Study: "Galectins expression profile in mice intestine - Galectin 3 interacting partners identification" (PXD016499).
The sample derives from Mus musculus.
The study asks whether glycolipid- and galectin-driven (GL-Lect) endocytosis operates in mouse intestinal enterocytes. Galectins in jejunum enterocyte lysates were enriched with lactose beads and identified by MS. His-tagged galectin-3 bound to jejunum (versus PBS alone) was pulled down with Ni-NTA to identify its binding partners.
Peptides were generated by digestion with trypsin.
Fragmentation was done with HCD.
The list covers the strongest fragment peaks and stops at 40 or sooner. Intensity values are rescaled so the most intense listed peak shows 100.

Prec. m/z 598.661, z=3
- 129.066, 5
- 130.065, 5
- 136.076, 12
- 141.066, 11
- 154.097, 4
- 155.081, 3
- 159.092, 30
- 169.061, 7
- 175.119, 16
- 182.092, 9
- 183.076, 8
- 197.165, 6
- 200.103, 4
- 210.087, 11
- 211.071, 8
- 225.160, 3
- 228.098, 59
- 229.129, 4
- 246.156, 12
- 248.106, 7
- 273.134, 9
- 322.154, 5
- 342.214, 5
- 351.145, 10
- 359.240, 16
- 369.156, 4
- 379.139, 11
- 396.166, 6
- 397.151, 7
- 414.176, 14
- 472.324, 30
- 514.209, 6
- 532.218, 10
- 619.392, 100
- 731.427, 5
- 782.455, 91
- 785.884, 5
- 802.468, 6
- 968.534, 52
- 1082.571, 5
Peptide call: [Delta:H(2)C(2)]-VVYSPYGSLATEILQK (uncertain)
Measured neutral mass: 1792.961 Da
Fragment ions:
- 129.066, 5 (unknown)
- 130.065, 5 (unknown)
- 136.076, 12 (imm Y)
- 141.066, 11 (unknown)
- 154.097, 4 (unknown)
- 155.081, 3 (unknown)
- 159.092, 30 (unknown)
- 169.061, 7 (unknown)
- 175.119, 16 (unknown)
- 182.092, 9 (unknown)
- 183.076, 8 (unknown)
- 197.165, 6 (a2)
- 200.103, 4 (unknown)
- 210.087, 11 (unknown)
- 211.071, 8 (unknown)
- 225.160, 3 (b2)
- 228.098, 59 (unknown)
- 229.129, 4 (unknown)
- 246.156, 12 (unknown)
- 248.106, 7 (unknown)
- 273.134, 9 (unknown)
- 322.154, 5 (unknown)
- 342.214, 5 (unknown)
- 351.145, 10 (unknown)
- 359.240, 16 (unknown)
- 369.156, 4 (unknown)
- 379.139, 11 (unknown)
- 396.166, 6 (unknown)
- 397.151, 7 (unknown)
- 414.176, 14 (unknown)
- 472.324, 30 (unknown)
- 514.209, 6 (unknown)
- 532.218, 10 (unknown)
- 619.392, 100 (unknown)
- 731.427, 5 (y6)
- 782.455, 91 (unknown)
- 785.884, 5 (unknown)
- 802.468, 6 (y7)
- 968.534, 52 (unknown)
- 1082.571, 5 (unknown)